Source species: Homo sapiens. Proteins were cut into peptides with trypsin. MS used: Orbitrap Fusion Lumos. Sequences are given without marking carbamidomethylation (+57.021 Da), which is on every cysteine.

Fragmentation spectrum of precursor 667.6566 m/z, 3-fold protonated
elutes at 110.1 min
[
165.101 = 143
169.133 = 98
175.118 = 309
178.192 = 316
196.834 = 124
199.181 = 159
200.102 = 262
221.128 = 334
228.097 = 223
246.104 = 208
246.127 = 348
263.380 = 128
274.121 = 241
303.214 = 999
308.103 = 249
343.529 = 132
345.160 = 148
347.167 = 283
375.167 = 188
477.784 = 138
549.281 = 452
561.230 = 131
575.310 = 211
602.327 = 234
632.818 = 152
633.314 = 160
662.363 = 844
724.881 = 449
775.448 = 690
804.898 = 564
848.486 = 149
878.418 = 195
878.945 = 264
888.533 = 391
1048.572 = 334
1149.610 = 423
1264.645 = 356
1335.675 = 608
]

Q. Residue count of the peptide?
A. Peptide length = 17 residues.

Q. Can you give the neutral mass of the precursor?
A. A neutral mass of 1999.948 Da follows from (m/z − 1.00728) × 3.

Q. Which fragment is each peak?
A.
* 175.118 = y1
* 303.214 = y2
* 549.281 = y4
* 662.363 = y5
* 775.448 = y6
* 888.533 = y7
* 1048.572 = y8
* 1149.610 = y9
* 575.310 = y9++
* 1264.645 = y10
* 632.818 = y10++
* 1335.675 = y11
* 724.881 = y12++
* 804.898 = y13++
* 228.097 = b3-H2O
* 375.167 = b4-H2O
* 246.127 = int. CL-CO
* 274.121 = int. CL
* 308.103 = int. FC
* 345.160 = int. CLA

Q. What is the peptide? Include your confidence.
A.
#1 SGTFCLADTCLLLMDKR | very strong

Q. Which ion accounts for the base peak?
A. The ion at m/z 303.214 is y2, corresponding to the last 2 residues (KR), charge 1+.

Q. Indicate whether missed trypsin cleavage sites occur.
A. Yes, 1; the enzyme did not cut after K16.

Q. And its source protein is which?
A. Tyrosine-protein phosphatase non-receptor type 1 (PTPN1, P18031), residues 222 to 238.